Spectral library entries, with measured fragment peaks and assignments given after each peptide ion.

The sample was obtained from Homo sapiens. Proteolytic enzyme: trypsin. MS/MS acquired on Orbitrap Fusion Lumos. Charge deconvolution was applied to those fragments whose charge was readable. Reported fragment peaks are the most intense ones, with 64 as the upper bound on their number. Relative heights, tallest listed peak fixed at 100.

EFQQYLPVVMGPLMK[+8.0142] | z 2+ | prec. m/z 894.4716
(116.257 2),(120.605 2)
(122.046 3),(123.401 3)
(124.773 3),(135.938 2)
(172.948 3),(178.254 6)
(205.361 5),(208.365 3)
(216.675 3),(264.726 3)
(265.331 3),(276.134 6) <FQ internal>
(328.316 4),(329.285 3)
(387.168 18) <b3-H2O>,(403.163 4)
(405.179 4) <b3>,(476.104 4)
(515.225 6) <b4-H2O>,(553.325 10) <y5>
(678.289 10) <b5-H2O>,(684.368 8) <y6>
(771.434 8),(783.437 9) <y7>
(825.437 5),(979.556 100) <y9>
(1047.480 6),(1076.549 4)
(1092.643 31) <y10>,(1126.645 4)
(1182.615 4),(1255.704 33) <y11>
(1255.871 4),(1383.764 7) <y12>
(1786.823 31)
P(correct): 0.99

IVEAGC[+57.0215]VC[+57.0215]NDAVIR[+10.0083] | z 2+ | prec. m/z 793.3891
(126.055 4),(129.102 11)
(130.086 4),(136.076 9)
(138.055 4),(147.113 8)
(167.093 10),(175.119 5)
(185.127 13) <y1>,(185.165 55) <a2>
(198.088 7),(199.181 5)
(213.160 34) <b2>,(216.098 8)
(227.176 5),(228.135 4)
(296.136 10),(324.130 12)
(341.219 12),(342.202 10) <b3>
(413.241 8) <b4>,(423.201 7)
(428.250 6),(468.319 4) <y4>
(612.316 8),(634.311 5)
(656.803 4),(697.388 9) <y6>
(740.375 4),(744.186 5)
(754.381 5),(755.395 4)
(760.775 9),(784.379 11) <p-H2O++>
(784.861 4),(811.515 4)
(842.147 4),(857.420 40) <y7>
(906.404 5),(907.409 7)
(933.482 8),(956.486 34) <y8>
(994.431 4),(1052.505 92)
(1084.533 7),(1093.734 4)
(1116.517 8) <y9>,(1139.538 77)
(1163.573 20),(1173.539 52) <y10>
(1244.577 42) <y11>,(1249.581 47)
(1262.642 28),(1267.599 27)
(1321.858 4),(1373.622 36) <y12>
(1391.691 8),(1507.545 14)
(1525.557 34),(1537.557 51)
(1540.746 11),(1555.569 100)
(1567.568 18),(1585.580 44)
P(correct): 0.99

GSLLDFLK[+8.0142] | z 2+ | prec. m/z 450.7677
(117.066 7) <a2>,(120.081 7) <immonium F>
(133.086 20),(143.118 8)
(144.968 3),(145.061 3) <b2>
(146.094 4),(147.113 4)
(147.873 5),(147.941 5)
(147.950 4),(147.959 8)
(147.967 7),(147.976 9)
(147.985 16),(147.993 17)
(148.002 14),(148.010 22)
(148.019 52),(148.039 100)
(148.048 55),(148.057 29)
(148.065 13),(148.074 14)
(148.083 17),(148.091 11)
(148.099 3),(148.126 5)
(148.143 5),(148.151 5)
(148.161 5),(148.169 7)
(148.186 4),(148.196 5)
(151.041 3),(155.127 5) <y1>
(178.253 9),(178.767 3)
(199.181 6),(205.665 4)
(233.069 5),(239.162 12)
(240.134 9) <b3-H2O>,(263.102 4)
(307.002 4),(342.202 4)
(361.198 5),(362.028 4)
(362.869 4),(363.025 13)
(363.177 5),(379.230 4)
(414.866 8),(415.280 8) <y3>
(433.151 5),(453.210 11)
(508.267 18),(530.307 20) <y4>
(621.354 5),(622.354 8)
(643.391 57) <y5>,(655.433 7)
(754.673 5),(756.474 18) <y6>
P(correct): 0.99

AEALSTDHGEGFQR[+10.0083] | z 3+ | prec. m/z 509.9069
(110.071 6) <immonium H>,(129.102 5)
(136.076 4),(137.116 4)
(143.118 7),(147.985 5)
(147.993 5),(148.002 5)
(148.010 9),(148.019 19)
(148.039 38),(148.048 21)
(148.057 10),(148.065 5)
(148.075 5),(148.083 4)
(148.092 5),(148.101 4)
(148.109 4),(155.081 5)
(157.133 4),(159.113 6)
(173.092 29) <a2>,(185.128 7) <y1>
(185.165 5),(201.087 27) <b2>
(201.123 7) <LS internal>,(215.139 4)
(229.118 6),(240.643 4)
(256.202 4),(272.124 9) <b3>
(282.180 23),(357.177 5)
(370.686 5),(384.154 7)
(431.215 10),(469.238 7)
(478.216 4) <y8++>,(517.274 4) <y4>
(554.246 4),(563.304 18)
(591.296 4),(662.373 9)
(665.309 6),(703.341 14) <y6>
(734.391 8),(787.367 4)
(790.430 11),(805.381 5)
(806.383 8),(832.430 10)
(840.397 17) <y7>,(848.481 4)
(905.457 19),(955.430 4) <y8>
(1056.475 7) <y9>,(1143.507 67) <y10>
(1256.593 35) <y11>,(1309.616 9) <y12-H2O>
(1327.628 100) <y12>,(1439.665 7)
(1456.668 10) <y13>,(1526.858 5)
P(correct): 0.99